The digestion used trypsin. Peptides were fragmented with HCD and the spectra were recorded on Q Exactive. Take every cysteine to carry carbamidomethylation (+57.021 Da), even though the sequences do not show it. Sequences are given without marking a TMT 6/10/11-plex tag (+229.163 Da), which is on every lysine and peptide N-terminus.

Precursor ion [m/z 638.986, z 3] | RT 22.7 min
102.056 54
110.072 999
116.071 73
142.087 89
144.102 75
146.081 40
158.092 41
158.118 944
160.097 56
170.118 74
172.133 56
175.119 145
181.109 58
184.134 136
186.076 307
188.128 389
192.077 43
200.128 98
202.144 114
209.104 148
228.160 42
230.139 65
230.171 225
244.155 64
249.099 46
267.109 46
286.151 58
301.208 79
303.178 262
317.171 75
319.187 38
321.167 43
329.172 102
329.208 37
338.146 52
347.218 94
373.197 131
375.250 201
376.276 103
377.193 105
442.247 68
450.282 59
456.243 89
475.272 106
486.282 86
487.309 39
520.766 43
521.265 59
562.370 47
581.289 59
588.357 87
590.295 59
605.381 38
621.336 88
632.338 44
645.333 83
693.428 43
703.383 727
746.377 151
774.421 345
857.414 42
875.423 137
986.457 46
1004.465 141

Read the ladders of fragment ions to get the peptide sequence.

In neutral form, the 3+ precursor at m/z 638.986 has a mass of 1913.936 Da.

Here is the y series, read from the C-terminus and starting from water plus a proton (19.018):
y1 175.119: +156.101 = R
y2 303.178: +128.059 = Q
y? 645.333: +342.155 = residues not identified by this step
y? 746.377: +101.044 = T
y? 875.423: +129.046 = E
y? 1004.465: +129.042 = E
Remaining mass between the last y ion and MH+: 910.48 = residues not identified by this step

b-ion series, N-terminus onward, starting at 1.007 (a proton):
b1 301.208: +300.201 = A with the terminal +229.16
b3 475.272: +174.064 = possibly S + S
b4 588.357: +113.085 = L/I
b5 703.383: +115.026 = D
b6 774.421: +71.038 = A

Between the cleavages of b 774.421 and y 1004.465, by the precursor mass: 137.06 = H

Partial sequence: A[174.064]LDAHEET[342.155]QR. Read L as L or I.

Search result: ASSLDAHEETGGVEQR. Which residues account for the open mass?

- SS: calculated 174.064, observed 174.064
- GGVE: calculated 342.154, observed 342.155
Total: 1913.928 Da calculated, 1913.936 Da from the precursor.

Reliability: 0.99
Peak assignments: 110.07 (imm. H); 703.38 (b5); 774.42 (b6); 303.18 (y2); 230.17 (tag ion); 746.38 (y7); 209.10 (int. AH); 175.12 (y1); 1004.47 (y9); 875.42 (y8); 475.27 (b3); 456.24 (b7^2+); 588.36 (b4); 645.33 (y6); 301.21 (b1); 286.15 (y2-17); 181.11 (int. AH-28); 102.06 (imm. E); 338.15 (int. AHE); 986.46 (y9-18); 267.11 (int. HE); 249.10 (int. HE-18); 520.77 (b8^2+); 857.41 (y8-18); 158.09 (y1-17)